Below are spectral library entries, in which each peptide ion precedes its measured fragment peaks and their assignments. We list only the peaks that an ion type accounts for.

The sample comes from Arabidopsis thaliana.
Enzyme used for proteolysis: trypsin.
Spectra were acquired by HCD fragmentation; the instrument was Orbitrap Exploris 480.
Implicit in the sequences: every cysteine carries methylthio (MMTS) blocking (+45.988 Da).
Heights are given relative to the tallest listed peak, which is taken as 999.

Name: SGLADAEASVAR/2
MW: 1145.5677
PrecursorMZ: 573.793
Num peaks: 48
141.066 13 int. AS-H2O
143.118 48 int. GL-CO
145.061 69 b2
157.134 57 int. LA-CO
159.077 24 int. AS
171.113 44 int. GL
175.119 96 y1
185.129 52 int. LA
187.072 46 int. AD
201.087 21 int. AE
229.130 27 y2-NH3
230.150 28 a3
240.135 35 b3-H2O
242.150 22 int. GLA
246.157 54 y2
258.110 24 int. ADA
258.146 517 b3
272.124 16 int. AEA
300.156 58 int. LAD
301.188 36 a4
311.173 20 b4-H2O
316.115 14 int. DAE
329.183 78 b4
345.225 33 y3
357.178 19 int. GLAD
359.157 11 int. AEAS
387.153 21 int. ADAE
416.213 24 a5
426.199 50 b5-H2O
432.258 136 y4
444.210 42 b5
486.267 12 y5-NH3
487.252 13 a6
497.237 21 b6-H2O
503.295 367 y5
515.247 15 b6
564.787 22 parent-H2O^2
614.326 26 y6-H2O
626.277 20 b7-H2O
632.338 378 y6
685.364 18 y7-H2O
703.375 632 y7
800.390 36 y8-H2O
801.377 24 y8-NH3
818.402 999 y8
871.430 46 y9-H2O
889.440 963 y9
1002.524 34 y10
Confidence: 99%

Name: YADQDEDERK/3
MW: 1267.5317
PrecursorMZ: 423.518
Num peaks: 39
129.103 88 y1-H2O
130.087 33 y1-NH3
136.076 999 Imm-Y
147.113 42 y1
159.077 35 int. AD-CO
187.072 33 int. AD
207.114 149 a2
207.628 27 y3-H2O^2
216.634 16 y3^2
217.083 17 int. DE-CO
227.067 44 int. DE-H2O
235.109 40 b2
244.093 85 int. DQ
245.077 23 int. DE
286.153 14 int. ER
303.215 36 y2
315.130 18 int. ADQ
329.663 32 y5-H2O^2
338.669 31 y5^2
359.122 22 int. DQD
396.183 26 y6^2
432.258 140 y3
451.208 51 y7-H2O^2
451.698 162 y7-NH3^2
460.214 68 y7^2
508.721 23 y8-H2O^2
517.725 128 y8^2
529.278 13 y4-H2O
544.238 21 y9-H2O^2
544.737 26 y9-H2O^2 M+1
547.285 83 y4
553.243 149 y9^2
658.319 38 y5-H2O
676.326 96 y5
773.347 19 y6-H2O
791.356 200 y6
902.390 53 y7-NH3
919.417 22 y7
1034.442 21 y8
Confidence: 99%

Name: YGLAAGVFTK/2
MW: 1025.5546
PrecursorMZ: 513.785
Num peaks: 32
120.081 132 Imm-F
129.103 123 y1-H2O
130.087 51 y1-NH3
136.076 999 Imm-Y
143.118 37 int. GL-CO
147.113 115 y1
157.134 72 int. LA-CO
171.113 25 int. GL
185.129 64 int. LA
193.098 109 a2
221.093 341 b2
228.135 34 int. AGV
230.151 35 y2-H2O
242.151 49 int. GLA
248.161 127 y2
249.124 29 int. FT
299.172 37 int. AAGV
313.188 27 int. GLAA
334.177 126 b3
375.203 21 int. AGVF
377.219 52 y3-H2O
395.230 236 y3
405.214 24 b4
494.299 41 y4
505.275 18 parent-NH3^2
551.320 180 y5
604.348 17 y6-H2O
622.357 347 y6
675.383 25 y7-H2O
693.394 480 y7
806.479 120 y8
863.501 332 y9
Confidence: 99%

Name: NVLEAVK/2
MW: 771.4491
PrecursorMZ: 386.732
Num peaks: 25
129.103 262 y1-H2O
130.087 159 y1-NH3
143.118 47 int. AV-CO
147.113 323 y1
171.113 24 int. AV
185.166 44 int. VL-CO
186.124 999 a2
197.093 15 b2-NH3
201.087 49 int. EA
213.161 24 int. VL
214.119 165 b2
215.140 45 int. LE-CO
228.171 27 y2-H2O
243.135 135 int. LE
246.182 173 y2
280.176 33 y5^2
314.172 348 int. LEA
317.219 220 y3
327.205 19 b3
413.240 55 int. VLEA
428.251 145 y4-H2O
446.262 285 y4
456.248 18 b4
559.347 687 y5
658.414 72 y6
Confidence: 99%

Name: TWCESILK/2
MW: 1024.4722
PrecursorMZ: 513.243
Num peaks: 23
129.103 110 y1-H2O
130.087 74 y1-NH3
147.113 143 y1
159.093 134 Imm-W
173.129 49 int. SI-CO
201.124 44 int. SI
242.188 48 y2-H2O
260.140 839 a2
260.198 261 y2
270.124 40 b2-H2O
279.047 104 int. CE
288.135 233 b2
312.157 36 int. ESI-H2O
330.166 39 int. ESI
348.069 213 int. CES-H2O
366.080 218 int. CES
373.282 65 y3
454.209 95 y7-NH3^2
460.314 137 y4
479.163 69 int. CESI
589.356 107 y5
738.355 999 y6
924.435 116 y7
Confidence: 99%